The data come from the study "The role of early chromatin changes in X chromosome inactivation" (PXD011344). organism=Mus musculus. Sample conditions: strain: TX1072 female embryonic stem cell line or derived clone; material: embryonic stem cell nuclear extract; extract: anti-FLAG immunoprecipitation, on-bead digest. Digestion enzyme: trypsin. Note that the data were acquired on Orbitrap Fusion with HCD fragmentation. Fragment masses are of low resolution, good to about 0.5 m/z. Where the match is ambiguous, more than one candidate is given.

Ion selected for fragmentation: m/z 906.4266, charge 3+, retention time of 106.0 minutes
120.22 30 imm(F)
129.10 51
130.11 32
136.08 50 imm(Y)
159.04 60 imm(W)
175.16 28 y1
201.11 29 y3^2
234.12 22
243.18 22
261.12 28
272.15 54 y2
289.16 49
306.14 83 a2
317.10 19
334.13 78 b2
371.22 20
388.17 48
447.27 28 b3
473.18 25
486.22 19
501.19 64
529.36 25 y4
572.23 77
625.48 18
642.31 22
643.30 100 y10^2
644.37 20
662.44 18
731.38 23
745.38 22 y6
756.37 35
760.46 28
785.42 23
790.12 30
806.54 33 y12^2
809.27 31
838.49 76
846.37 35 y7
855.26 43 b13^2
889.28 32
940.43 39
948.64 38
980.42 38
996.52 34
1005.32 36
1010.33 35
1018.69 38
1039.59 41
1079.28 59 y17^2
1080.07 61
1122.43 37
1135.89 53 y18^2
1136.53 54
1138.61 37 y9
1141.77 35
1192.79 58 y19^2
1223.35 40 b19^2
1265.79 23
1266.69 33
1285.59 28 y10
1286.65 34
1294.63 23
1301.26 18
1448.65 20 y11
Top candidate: WFILTDNCLYYFEYTTDKEPR
Reliability: 99%
PTMs: none; Formula: C128H177N27O37S; Bond coverage: 14 of 20; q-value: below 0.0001; Measured neutral mass: 2716.258 Da